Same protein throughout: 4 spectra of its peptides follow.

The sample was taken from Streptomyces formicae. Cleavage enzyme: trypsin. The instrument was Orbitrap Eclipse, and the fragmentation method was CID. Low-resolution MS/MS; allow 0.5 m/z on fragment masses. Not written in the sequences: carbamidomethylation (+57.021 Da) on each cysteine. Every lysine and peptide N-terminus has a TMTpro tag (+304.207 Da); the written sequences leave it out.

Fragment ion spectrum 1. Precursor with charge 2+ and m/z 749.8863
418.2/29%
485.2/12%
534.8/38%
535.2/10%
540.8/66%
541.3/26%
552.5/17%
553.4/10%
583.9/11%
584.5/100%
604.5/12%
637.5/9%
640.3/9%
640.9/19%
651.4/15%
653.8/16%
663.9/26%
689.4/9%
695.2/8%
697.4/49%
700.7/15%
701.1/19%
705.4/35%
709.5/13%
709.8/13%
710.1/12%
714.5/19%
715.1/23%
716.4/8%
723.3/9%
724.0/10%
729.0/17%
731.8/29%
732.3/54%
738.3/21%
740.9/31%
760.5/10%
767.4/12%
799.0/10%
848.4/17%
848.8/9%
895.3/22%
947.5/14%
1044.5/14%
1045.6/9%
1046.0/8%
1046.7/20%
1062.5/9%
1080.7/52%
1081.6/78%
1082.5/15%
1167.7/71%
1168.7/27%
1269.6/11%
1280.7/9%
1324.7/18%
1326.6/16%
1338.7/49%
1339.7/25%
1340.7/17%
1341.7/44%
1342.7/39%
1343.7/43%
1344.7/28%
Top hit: LWYSGSYYR [very likely]
Annotated peaks: b1 418.2, y8^2+ 541.3, b2 604.5, y6 732.3, p-H2O^2+ 740.9, b3 767.4, y7 895.3, y8 1081.6, y8 13C 1082.5, b8 1324.7

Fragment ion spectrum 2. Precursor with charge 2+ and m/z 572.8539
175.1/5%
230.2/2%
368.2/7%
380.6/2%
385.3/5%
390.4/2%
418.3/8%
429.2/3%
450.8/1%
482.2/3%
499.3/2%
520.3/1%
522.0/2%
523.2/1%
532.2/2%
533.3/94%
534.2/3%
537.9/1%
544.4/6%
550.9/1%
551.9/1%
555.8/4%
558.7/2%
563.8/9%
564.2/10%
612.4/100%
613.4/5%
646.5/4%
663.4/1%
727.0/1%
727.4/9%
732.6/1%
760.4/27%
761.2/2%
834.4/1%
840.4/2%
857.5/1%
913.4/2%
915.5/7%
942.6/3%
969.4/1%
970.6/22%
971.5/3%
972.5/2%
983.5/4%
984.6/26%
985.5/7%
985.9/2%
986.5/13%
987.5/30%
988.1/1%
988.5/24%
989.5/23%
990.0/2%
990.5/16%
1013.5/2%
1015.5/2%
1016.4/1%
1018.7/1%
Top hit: IDINPLR [near certain]
Annotated peaks: y1 175.1, y3-NH3 368.2, y3 385.3, b1 418.3, y4-NH3 482.2, y4 499.3, b2 533.3, b2 13C 534.2, p-H2O^2+ 563.8, y5 612.4, y5 13C 613.4, b3 646.5, y6 727.4, b4 760.4, b5 857.5, a6 942.6, b6 970.6, b6 13C 971.5

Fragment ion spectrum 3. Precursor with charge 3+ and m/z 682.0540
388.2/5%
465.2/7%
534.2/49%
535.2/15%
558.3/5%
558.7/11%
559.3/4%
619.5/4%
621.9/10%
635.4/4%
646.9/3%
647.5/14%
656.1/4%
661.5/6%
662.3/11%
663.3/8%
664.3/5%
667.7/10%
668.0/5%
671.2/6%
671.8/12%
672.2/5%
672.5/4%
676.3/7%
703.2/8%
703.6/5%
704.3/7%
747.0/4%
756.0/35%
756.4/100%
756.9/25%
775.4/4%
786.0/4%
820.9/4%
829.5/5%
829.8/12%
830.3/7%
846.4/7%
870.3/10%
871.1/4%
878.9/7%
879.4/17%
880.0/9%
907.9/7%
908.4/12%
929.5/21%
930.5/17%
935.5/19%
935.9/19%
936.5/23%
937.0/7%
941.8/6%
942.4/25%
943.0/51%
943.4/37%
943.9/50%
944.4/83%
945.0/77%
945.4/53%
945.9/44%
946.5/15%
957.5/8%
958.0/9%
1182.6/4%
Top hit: GGDQLALRPEGTASVLR [near certain]
Annotated peaks: y9^2+ 465.2, b3 534.2, b3 13C 535.2, b8^2+ 558.7, y12^2+ 635.4, b4 662.3, b10^2+ 671.8, y7 703.2, y14^2+ 756.4, b5 775.4, b13^2+ 786.0, b14^2+ 829.8, b6 846.4, b15^2+ 879.4, y9 929.5, b16^2+ 935.9, b7-NH3 942.4

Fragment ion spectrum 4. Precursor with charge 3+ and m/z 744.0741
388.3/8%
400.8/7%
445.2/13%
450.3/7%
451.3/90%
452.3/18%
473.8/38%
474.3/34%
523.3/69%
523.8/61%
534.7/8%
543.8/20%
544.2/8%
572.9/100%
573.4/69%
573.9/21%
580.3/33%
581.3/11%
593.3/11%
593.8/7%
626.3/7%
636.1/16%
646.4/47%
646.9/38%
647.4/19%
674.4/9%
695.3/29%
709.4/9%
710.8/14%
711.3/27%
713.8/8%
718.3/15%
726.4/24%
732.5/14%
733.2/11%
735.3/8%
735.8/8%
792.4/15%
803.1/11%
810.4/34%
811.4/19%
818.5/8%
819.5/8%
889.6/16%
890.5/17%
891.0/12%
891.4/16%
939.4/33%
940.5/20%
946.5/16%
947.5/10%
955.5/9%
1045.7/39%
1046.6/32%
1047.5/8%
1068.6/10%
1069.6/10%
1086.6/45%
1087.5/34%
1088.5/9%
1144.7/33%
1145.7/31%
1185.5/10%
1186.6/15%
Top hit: ELVTAAGVVFEDDEK [near certain]
Annotated peaks: y1 451.3, y1 13C 452.3, b7^2+ 473.8, b8^2+ 523.3, y6^2+ 543.8, b9^2+ 572.9, y2 580.3, y2 13C 581.3, y7^2+ 593.3, b3 or b10^2+ 646.4, y3 695.3, b11^2+ 710.8, y4-H2O 792.4, y4 810.4, y4 13C 811.4, b5 818.5, b6 889.6, y5 939.4, y5 13C 940.5, b7 946.5, b7 13C 947.5, b8 1045.7, b8 13C 1046.6, y6 1086.6, y6 13C 1087.5, b9 1144.7, y7 1185.5

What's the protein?
Histidine--tRNA ligase (hisS, A0A291Q3K6).

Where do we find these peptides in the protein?
GGDQLALRPEGTASVLR (73-89), LWYSGSYYR (106-114), IDINPLR (198-204), ELVTAAGVVFEDDEK (240-254).

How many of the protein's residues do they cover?
Residue count: 48 covered of 421 total (11%).